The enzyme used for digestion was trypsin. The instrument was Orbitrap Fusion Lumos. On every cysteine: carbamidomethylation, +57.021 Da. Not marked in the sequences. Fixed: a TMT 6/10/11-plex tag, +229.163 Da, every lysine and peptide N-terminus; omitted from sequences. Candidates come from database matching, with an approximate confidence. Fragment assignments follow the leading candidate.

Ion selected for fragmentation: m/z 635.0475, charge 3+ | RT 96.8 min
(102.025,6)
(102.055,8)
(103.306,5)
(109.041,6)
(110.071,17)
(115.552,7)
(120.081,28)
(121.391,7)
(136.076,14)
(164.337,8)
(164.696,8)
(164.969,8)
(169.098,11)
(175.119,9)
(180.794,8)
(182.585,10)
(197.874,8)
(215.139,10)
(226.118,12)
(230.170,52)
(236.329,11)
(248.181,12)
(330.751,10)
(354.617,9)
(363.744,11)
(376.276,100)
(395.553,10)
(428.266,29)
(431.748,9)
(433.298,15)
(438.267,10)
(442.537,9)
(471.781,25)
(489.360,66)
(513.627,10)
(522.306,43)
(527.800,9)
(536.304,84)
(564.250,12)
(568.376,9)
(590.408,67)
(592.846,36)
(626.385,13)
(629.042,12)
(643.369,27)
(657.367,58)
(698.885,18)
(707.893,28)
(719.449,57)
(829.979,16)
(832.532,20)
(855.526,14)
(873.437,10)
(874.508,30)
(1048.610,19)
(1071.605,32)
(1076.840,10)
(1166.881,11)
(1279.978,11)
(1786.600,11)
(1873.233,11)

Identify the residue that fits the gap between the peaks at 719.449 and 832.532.
Measured gap 113.083 versus residue mass 113.084: a match to leucine or isoleucine (L/I).

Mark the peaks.
376.28	y(1)
489.36	y(2)
590.41	y(3)
719.45	y(4)
832.53	y(5)
1048.61	y(7)
363.74	b(4)^2
855.53	b(5)
428.27	b(5)^2
471.78	b(6)^2
1071.61	b(7)
536.30	b(7)^2
592.85	b(8)^2
657.37	b(9)^2
707.89	b(10)^2
698.89	b(10)-H2O^2
629.04	precursor-H2O^3
215.14	internal-TL
102.06	imm(E)
230.17	cleaved tag

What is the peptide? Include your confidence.
RQVLESELETLK, probability 99%